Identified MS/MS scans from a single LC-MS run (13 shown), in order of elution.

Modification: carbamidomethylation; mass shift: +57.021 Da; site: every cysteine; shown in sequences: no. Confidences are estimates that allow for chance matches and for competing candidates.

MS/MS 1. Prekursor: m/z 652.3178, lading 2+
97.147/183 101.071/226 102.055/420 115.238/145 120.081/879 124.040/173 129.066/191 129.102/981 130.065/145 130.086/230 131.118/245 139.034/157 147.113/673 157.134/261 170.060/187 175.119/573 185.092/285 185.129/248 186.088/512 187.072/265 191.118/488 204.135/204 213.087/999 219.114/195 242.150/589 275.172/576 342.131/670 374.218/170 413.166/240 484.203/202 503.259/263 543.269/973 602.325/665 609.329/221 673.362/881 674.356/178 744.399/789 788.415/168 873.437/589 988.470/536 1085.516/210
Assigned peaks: y1 +R (175.119), y3 +AQ (374.218), y4 +E (503.259), y5 +V (602.325), y6 +A (673.362), y7 +A (744.399), y8 +E (873.437), y9 +D (988.470), y10 +P (1085.516), y10^2 (543.269), b2 +FA (219.114), a2 (191.118), internal PD-28 (185.092), internal PD (213.087), internal AAV (242.150), internal PDE (342.131), internal APDE (413.166), internal PDEAA (484.203), imm. Q (101.071), imm. E (102.055), imm. F (120.081)
Putative peptide: FAPDEAAVEAQR - 0.99

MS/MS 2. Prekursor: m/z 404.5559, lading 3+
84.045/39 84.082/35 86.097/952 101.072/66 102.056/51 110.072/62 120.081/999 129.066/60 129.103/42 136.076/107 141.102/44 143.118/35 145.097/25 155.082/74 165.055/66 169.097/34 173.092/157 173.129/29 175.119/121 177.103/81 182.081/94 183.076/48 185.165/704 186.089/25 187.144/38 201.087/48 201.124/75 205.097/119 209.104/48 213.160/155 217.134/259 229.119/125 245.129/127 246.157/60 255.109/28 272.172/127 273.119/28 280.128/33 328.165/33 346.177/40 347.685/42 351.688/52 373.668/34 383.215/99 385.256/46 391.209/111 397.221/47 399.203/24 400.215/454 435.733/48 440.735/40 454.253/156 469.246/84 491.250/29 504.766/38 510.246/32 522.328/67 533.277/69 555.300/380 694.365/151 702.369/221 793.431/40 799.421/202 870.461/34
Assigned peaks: y1 +R (175.119), y2 +A (246.157), y3 +H (383.215), y4 +A (454.253), y5 +T (555.300), y6 +F (702.369), y6^2 (351.688), y7 +P (799.421), y7^2 (400.215), y8 +A (870.461), y8^2 (435.733), b2 +LV (213.160), y7-18^2 (391.209), y9-18^2 (491.250), a2 (185.165), internal AP-28 (141.102), internal TA-28 (145.097), internal TA-18 (155.082), internal AP (169.097), internal TA (173.092), internal EA-18 (183.076), internal EA (201.087), internal VE-28 (201.124), internal AH (209.104), internal PF-28 (217.134), internal VE (229.119), internal PF (245.129), internal PFT-18 (328.165), internal PFT (346.177), imm. E-18 (84.045), imm. L/I (86.097), imm. E (102.056), imm. H (110.072), imm. F (120.081)
Putative peptide: LVEAPFTAHAR - 0.99

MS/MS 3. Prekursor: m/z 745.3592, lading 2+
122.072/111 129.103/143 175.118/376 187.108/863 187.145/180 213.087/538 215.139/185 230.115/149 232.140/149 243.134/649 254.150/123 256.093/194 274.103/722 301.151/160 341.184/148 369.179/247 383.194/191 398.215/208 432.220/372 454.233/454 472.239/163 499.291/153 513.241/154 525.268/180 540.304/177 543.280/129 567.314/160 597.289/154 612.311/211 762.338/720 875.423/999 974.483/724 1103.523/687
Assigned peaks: y1 +R (175.118), y2 +G (232.140), y4 +AE (432.220), y7 +NTD (762.338), y8 +I (875.423), y9 +V (974.483), y10 +E (1103.523), b3 +GDT (274.103), b3-18 (256.093), b4-18 (369.179), b6-18 (597.289), internal TI-28 (187.145), internal TI (215.139), internal IE (243.134)
Putative peptide: GDTIEVINTDAEGR - 0.99

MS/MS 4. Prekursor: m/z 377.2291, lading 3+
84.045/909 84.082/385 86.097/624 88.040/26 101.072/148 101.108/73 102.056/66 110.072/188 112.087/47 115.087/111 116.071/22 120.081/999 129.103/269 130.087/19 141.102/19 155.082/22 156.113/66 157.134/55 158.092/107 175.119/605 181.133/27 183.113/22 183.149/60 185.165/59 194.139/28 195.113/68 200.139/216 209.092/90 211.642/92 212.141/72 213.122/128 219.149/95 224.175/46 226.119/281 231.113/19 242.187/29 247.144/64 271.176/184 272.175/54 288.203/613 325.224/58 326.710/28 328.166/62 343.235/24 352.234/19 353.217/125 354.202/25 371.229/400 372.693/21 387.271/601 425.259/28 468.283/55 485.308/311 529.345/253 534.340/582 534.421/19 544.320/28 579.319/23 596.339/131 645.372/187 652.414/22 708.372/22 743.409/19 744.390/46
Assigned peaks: y1 +R (175.119), y2 +L (288.203), y3 +V (387.271), y3^2 (194.139), y4 +F (534.340), b2 +KI (242.187), b3 +E (371.229), b4 +P (468.283), b5 +Q (596.339), b6 +F (743.409), y1-17 (158.092), y2-17 (271.176), y5-17 (645.372), b2-18 (224.175), b3-18 (353.217), b3-17 (354.202), b5-17 (579.319), a1 (101.108), a3 (343.235), internal FV-28 (219.149), internal PQ (226.119), internal FV (247.144), imm. E-18 (84.045), imm. K-17 (84.082), imm. L/I (86.097), imm. Q (101.072), imm. E (102.056), imm. R-17 (112.087), imm. F (120.081)
Putative peptide: KIEPQFVLR - 0.99

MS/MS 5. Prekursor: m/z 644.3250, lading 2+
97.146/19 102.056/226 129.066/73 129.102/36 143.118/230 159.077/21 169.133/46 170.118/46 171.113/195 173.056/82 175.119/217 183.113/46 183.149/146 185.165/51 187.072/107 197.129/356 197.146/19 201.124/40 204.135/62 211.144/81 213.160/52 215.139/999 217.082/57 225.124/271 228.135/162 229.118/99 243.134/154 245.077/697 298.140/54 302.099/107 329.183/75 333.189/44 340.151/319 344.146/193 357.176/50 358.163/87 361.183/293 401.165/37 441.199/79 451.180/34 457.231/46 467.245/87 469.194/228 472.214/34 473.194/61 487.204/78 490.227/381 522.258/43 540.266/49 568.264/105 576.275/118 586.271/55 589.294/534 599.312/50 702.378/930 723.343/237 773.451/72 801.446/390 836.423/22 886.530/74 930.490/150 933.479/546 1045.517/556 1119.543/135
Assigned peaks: y1 +R (175.119), y3 +GE (361.183), y4 +E (490.227), y5 +V (589.294), y6 +L (702.378), y7 +V (801.446), y8 +E (930.490), y9 +D (1045.517), b2 +EI (243.134), b3 +D (358.163), b4 +E (487.204), b5 +V (586.271), y4-18 (472.214), y8-17^2 (457.231), b2-18 (225.124), b3-18 (340.151), b4-18 (469.194), b5-18 (568.264), a1 (102.056), a2 (215.139), internal EG-28 (159.077), internal VL-28 (185.165), internal EG (187.072), internal ID-28 (201.124), internal VL (213.160), internal DE-28 (217.082), internal ID (229.118), internal DE (245.077), internal DEV (344.146)
Putative peptide: EIDEVLVEGER - 0.99

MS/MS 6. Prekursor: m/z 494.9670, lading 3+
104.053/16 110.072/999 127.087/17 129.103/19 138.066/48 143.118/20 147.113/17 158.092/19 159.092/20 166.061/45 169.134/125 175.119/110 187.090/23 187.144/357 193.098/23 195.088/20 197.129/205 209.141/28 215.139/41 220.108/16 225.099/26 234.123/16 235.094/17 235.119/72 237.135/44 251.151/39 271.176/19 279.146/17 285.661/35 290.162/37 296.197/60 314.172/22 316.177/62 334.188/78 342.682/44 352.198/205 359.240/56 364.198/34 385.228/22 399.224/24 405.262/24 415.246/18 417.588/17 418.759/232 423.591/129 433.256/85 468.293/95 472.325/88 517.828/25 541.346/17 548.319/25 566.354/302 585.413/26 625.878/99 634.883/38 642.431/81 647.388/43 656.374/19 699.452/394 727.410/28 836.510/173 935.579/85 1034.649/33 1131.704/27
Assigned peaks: y1 +R (175.119), y3 +AL (359.240), y4 +L (472.325), y5 +L (585.413), y6 +G (642.431), y7 +G (699.452), y8 +H (836.510), y8^2 (418.759), y9 +V (935.579), y9^2 (468.293), y10 +V (1034.649), y10^2 (517.828), y11 +P (1131.704), y11^2 (566.354), y12^2 +H (634.883), y12^3 (423.591), b2 +TL (215.139), b3 +H (352.198), b5 +PV (548.319), b6 +V (647.388), y1-17 (158.092), y2-17 (271.176), b2-18 (197.129), b3-18 (334.188), a2 (187.144), internal HG (195.088), internal VH-28 (209.141), internal HP (235.119), internal VH (237.135), internal LH (251.151), internal PVV (296.197), internal HPVV (433.256), imm. H (110.072)
Putative peptide: TLHPVVHGGLLALR - 0.99

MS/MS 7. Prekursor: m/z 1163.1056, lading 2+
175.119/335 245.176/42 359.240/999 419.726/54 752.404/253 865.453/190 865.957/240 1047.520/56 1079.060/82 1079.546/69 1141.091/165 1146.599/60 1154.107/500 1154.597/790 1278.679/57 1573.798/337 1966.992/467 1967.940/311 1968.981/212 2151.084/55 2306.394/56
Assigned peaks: y1 +R (175.119), y3 +IA (359.240), y10 (1047.520), y11 +V (1146.599), y16 (1573.798), y17^2 +R (865.453), y21^2 (1079.060), b7 (752.404), b13 (1278.679), b22 (2151.084), parent-18^2 (1154.107), parent-17^2 (1154.597), y17^2 iso1 (865.957)
Putative peptide: APAQVERPGATTVSAGMLNDIAR - 0.90

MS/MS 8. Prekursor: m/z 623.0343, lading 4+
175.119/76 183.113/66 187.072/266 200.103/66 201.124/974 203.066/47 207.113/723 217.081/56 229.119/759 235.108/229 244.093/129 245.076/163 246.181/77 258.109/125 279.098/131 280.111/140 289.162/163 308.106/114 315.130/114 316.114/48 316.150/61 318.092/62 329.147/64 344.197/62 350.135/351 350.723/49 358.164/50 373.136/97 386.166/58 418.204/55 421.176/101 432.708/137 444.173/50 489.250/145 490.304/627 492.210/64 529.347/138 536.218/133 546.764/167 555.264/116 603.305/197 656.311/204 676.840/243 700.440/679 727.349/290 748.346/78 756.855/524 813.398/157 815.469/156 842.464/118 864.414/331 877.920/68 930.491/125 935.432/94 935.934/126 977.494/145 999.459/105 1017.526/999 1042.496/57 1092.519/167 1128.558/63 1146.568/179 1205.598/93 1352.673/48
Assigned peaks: y1 +R (175.119), y2 +N (289.162), y3 +E (418.204), y4 +H (555.264), y5 +T (656.311), y6 +A (727.349), y7 +H (864.414), y7^2 (432.708), y8 +I (977.494), y8^2 (489.250), y9 +D (1092.519), y9^2 (546.764), y10 +L (1205.598), y10^2 (603.305), y11 +F (1352.673), y11^2 (676.840), y12^2 +C (756.855), y13^2 +I (813.398), y14^2 +E (877.920), y15^2 +D (935.432), y17^2 +GA (999.459), b2 +AY (235.108), b3 +D (350.135), b4 +A (421.176), b5 +A (492.210), y12-17^2 (748.346), a2 (207.113), internal DA (187.072), internal AAG (200.103), internal LD-28 (201.124), internal DE-28 (217.081), internal LD (229.119), internal EN (244.093), internal DE (245.076), internal DAA (258.109), internal YD (279.098), internal CF-28 (280.111), internal CF (308.106), internal DAAG (315.130), internal ADE (316.114), internal DEI (358.164), internal GADE (373.136), internal CFLD (536.218), y15^2 iso1 (935.934)
Putative peptide: AYDAAGADEICFLDIHATHENR - 0.99

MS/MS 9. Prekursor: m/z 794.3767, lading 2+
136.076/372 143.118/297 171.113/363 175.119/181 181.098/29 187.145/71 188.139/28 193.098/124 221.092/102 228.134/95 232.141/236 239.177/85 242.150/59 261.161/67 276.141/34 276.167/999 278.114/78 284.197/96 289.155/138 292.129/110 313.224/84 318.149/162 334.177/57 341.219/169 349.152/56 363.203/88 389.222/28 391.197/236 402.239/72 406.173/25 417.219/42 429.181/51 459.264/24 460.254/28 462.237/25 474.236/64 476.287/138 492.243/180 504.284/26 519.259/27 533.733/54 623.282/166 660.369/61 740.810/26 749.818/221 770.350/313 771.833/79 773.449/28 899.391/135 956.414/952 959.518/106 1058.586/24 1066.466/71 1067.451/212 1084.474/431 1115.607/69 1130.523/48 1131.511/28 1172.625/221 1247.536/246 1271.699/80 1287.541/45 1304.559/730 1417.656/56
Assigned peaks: y1 +R (175.119), y2 +T (276.167), y3 +D (391.197), y4 +T (492.243), y5 +M (623.282), y6 +F (770.350), y7 +E (899.391), y8 +G (956.414), y9 +Q (1084.474), y10 +Y (1247.536), y11 +G (1304.559), y12 +I (1417.656), b2 +GL (171.113), b3 +I (284.197), b4 +G (341.219), b5 +Y (504.284), y4-18 (474.236), y9-18 (1066.466), y9-17 (1067.451), y9-18^2 (533.733), y11-17 (1287.541), a2 (143.118), a4 (313.224), a5 (476.287), internal GY-28 (193.098), internal GY (221.092), internal YQ (292.129), internal IGY (334.177), internal GYQ (349.152), internal GYQG (406.173), internal IGYQ (462.237), imm. Y (136.076)
Putative peptide: GLIGYQGEFMTDTR - 0.99

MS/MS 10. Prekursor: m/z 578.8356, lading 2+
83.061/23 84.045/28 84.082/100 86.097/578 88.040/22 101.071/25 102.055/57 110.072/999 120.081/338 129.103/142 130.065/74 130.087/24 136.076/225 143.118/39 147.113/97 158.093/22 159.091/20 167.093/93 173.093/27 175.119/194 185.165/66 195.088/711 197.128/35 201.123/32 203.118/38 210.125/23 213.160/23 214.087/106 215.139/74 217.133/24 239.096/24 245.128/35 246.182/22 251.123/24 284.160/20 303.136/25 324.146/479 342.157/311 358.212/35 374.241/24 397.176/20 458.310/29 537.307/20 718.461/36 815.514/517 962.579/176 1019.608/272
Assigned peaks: y1 +R (175.119), y4 +IAV (458.310), y6 +FI (718.461), y7 +P (815.514), y8 +F (962.579), y9 +G (1019.608), b2 +HG (195.088), b3 +F (342.157), y1-17 (158.093), b3-18 (324.146), a2 (167.093), internal FP-28 (217.133), internal FP (245.128), internal PFI (358.212), internal FII (374.241), imm. L/I (86.097), imm. H (110.072), imm. F (120.081)
Putative peptide: HGFPFIIAVR - 0.99

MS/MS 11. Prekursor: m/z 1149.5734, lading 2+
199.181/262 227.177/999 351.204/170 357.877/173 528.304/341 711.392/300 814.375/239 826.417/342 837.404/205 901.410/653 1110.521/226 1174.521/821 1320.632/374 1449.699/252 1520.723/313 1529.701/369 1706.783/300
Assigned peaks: y3 +GFK (351.204), y8 (814.375), y9 +S (901.410), y11 +SW (1174.521), y15 (1529.701), b2 +IL (227.177), y11-64 (1110.521), a2 (199.181)
Putative peptide: ILISDVQGNAISWSSAGTM[+15.9949]GFK - 0.90

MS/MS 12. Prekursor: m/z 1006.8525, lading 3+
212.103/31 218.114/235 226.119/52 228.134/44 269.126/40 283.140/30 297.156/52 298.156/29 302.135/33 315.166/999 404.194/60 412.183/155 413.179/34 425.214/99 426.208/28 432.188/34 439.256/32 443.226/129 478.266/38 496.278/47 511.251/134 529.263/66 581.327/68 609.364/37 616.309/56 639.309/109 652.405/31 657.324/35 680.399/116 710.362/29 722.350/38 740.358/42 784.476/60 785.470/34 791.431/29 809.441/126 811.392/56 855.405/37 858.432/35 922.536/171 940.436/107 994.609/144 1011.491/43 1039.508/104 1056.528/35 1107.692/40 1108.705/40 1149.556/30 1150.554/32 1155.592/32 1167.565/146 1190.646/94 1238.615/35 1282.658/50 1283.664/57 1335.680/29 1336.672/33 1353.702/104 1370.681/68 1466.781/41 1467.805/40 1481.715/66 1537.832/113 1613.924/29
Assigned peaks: y2 +AQ (218.114), y3 +P (315.166), y4 +Q (443.226), y15 (1481.715), b6 (581.327), b7 +V (680.399), b8 +E (809.441), b9 +L (922.536), b12 +PNG (1190.646), b13 +Y (1353.702), b14 +L (1466.781), b15 +A (1537.832), y3-18 (297.156), y4-18 (425.214), y12-18 (1238.615), b8-18 (791.431), b13-18 (1335.680), b13-17 (1336.672), a7 (652.405), internal PN (212.103), internal QP (226.119), internal VQ (228.134), internal PNG (269.126), internal PAGG (283.140), internal TAE (302.135), internal PAGGE (412.183), internal PNGY (432.188), internal PLVE (439.256), internal PAGGEV (511.251), internal PNGYLA (616.309)
Putative peptide: ALEGPLVELPNGYLAPAGGEVQTAEVQPAQ - 0.90

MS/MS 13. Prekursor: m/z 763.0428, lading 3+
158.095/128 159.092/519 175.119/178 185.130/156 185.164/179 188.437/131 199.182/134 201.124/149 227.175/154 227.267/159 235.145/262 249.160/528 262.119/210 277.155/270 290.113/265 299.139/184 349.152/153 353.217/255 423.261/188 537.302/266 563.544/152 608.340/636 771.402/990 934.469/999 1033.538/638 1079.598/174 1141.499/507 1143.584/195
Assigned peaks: y3 +YLK (423.261), y4 +N (537.302), y5 +A (608.340), y6 +Y (771.402), y7 +Y (934.469), y8 +V (1033.538), b2 +IY (277.155), b10 (1141.499), a2 (249.160), internal LA (185.130), internal YAN (349.152)
Putative peptide: IYYEDTDLAGIVYYANYLK - 0.90

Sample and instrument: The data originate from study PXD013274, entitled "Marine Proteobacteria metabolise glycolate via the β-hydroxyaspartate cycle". Sampled organism(s): Paracoccus denitrificans PD1222. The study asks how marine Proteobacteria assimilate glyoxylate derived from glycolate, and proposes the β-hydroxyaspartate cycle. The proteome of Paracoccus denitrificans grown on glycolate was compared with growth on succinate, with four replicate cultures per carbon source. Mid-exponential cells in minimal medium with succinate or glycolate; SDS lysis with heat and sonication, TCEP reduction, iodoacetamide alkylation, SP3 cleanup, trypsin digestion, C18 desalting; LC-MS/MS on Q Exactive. Experimental condition: strain: PD1222; material: cells; time: mid-exponential phase; extract: SDS lysate, tryptic peptides (SP3). Proteins were proteolysed with trypsin. Data were collected on Q Exactive.